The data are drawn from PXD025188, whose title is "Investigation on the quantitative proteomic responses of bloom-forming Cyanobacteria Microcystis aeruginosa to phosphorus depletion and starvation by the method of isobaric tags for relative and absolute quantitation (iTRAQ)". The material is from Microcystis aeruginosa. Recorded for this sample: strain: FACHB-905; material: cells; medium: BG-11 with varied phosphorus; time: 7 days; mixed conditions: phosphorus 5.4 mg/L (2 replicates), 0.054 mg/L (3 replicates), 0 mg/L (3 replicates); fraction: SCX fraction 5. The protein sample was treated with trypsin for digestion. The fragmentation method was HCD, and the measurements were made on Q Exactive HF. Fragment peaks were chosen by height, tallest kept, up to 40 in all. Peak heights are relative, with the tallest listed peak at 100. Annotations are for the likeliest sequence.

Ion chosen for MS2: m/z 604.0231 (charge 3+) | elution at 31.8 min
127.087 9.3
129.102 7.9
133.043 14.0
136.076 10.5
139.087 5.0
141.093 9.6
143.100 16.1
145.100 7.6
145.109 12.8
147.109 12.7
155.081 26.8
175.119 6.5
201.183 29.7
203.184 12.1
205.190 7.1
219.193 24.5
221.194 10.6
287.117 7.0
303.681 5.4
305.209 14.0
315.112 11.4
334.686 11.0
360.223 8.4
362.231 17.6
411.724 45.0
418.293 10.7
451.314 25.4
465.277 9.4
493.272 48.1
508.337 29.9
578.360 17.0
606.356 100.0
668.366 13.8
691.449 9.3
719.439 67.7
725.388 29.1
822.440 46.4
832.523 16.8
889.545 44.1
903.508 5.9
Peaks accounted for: 127.09 = int PG-CO, 133.04 = immonium C(cam), 155.08 = int PG, 305.21 = cleaved tag, 315.11 = int PGC(+57.02), 334.69 = y3(2+), 362.23 = b1, 411.72 = y5(2+), 451.31 = y1, 465.28 = a2, 493.27 = b2, 508.34 = y2, 578.36 = a3, 606.36 = b3, 668.37 = y3, 719.44 = b4, 725.39 = y4, 822.44 = y5, 832.52 = b5, 889.55 = b6
Peptide call: (+304.21)-GMLILGVPGC(+57.02)GK(+304.21)
Match confidence: 99%
Chemical formula: C66[13C]14H140N20[15N]2O20S2 | Precursor mass error: +0.5 ppm | Intensity explained: 73% | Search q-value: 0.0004 | Neutral mass: 1809.047 Da | Order not fixed by the main ion series: none